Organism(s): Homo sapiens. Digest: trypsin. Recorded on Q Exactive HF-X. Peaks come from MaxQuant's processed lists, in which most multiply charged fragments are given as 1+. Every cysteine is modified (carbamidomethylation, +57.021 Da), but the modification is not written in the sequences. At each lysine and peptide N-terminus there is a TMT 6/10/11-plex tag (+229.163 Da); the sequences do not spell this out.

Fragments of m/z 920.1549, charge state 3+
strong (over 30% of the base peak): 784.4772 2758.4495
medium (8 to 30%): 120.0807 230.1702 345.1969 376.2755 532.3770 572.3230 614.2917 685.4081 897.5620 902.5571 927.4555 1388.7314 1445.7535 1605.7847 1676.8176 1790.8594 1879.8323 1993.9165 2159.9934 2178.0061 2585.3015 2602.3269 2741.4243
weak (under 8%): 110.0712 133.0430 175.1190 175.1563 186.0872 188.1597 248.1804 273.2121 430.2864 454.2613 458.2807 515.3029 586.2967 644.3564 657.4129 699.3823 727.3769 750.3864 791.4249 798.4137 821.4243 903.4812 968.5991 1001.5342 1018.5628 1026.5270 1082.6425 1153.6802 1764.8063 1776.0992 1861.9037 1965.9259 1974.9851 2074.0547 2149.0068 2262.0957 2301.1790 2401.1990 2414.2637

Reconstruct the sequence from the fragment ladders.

Precursor m/z 920.1549 at 3+ works out to 2757.443 Da neutral mass.

From a start of water plus a proton (19.018), the y ions read from the C-terminal end:
y1 376.2755: +357.2577 = K(+229.16)
y2 532.3770: +156.1015 = R
y? 1018.5628: +486.1858 = an unread stretch
y? 1388.7314: +370.1686 = an unread stretch
y? 1445.7535: +57.0221 = G
y? 1605.7847: +160.0312 = C(+57.02)
y? 1676.8176: +71.0329 = A
y? 1790.8594: +114.0418 = N
y? 1861.9037: +71.0443 = A
y? 1974.9851: +113.0814 = L/I
y? 2074.0547: +99.0696 = V
y? 2301.1790: +227.1243 = possibly A + R, or L/I + N, or Q + V (order not shown)
y? 2414.2637: +113.0847 = L/I
Whole peptide (MH+) minus the last y ion: 344.19 = D with the terminal +229.16

b series, N-terminal residue first, counted from a proton (1.007):
b1 345.1969: +344.1896 = D with the terminal +229.16
b2 458.2807: +113.0838 = L/I
b3 515.3029: +57.0222 = G
b4 572.3230: +57.0201 = G
b5 685.4081: +113.0851 = L/I
b6 784.4772: +99.0691 = V
b7 897.5620: +113.0848 = L/I
b8 968.5991: +71.0371 = A
b9 1082.6425: +114.0434 = N
b10 1153.6802: +71.0377 = A

Partial sequence: DLGGLVLANACG<gap 370.1686><gap 486.1858>RK. Any L could be I.

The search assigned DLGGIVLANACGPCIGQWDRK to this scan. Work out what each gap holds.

PC(+57.02)I accounts for the 370.1686 gap (calc. 370.167).
GQWD accounts for the 486.1858 gap (calc. 486.186).
Calculated mass 2757.446 Da; observed 2757.443 Da.

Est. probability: 0.99
Annotated peaks: C(cam) immonium at 133.0430, int. AN at 186.0872, cleaved tag at 230.1702, b1 at 345.1969, y1 at 376.2755, a2 at 430.2864, b2 at 458.2807, b3 at 515.3029, y2 at 532.3770, b4 at 572.3230, a5 at 657.4129, b5 at 685.4081, b6 at 784.4772, b7 at 897.5620, b8 at 968.5991, y6-NH3 at 1001.5342, y6 at 1018.5628, b9 at 1082.6425, b10 at 1153.6802, y9 at 1388.7314, y10 at 1445.7535, y11 at 1605.7847, y12 at 1676.8176, y13 at 1790.8594, y14 at 1861.9037, y15 at 1974.9851, y16 at 2074.0547, y19 at 2301.1790, y20 at 2414.2637, precursor at 2758.4495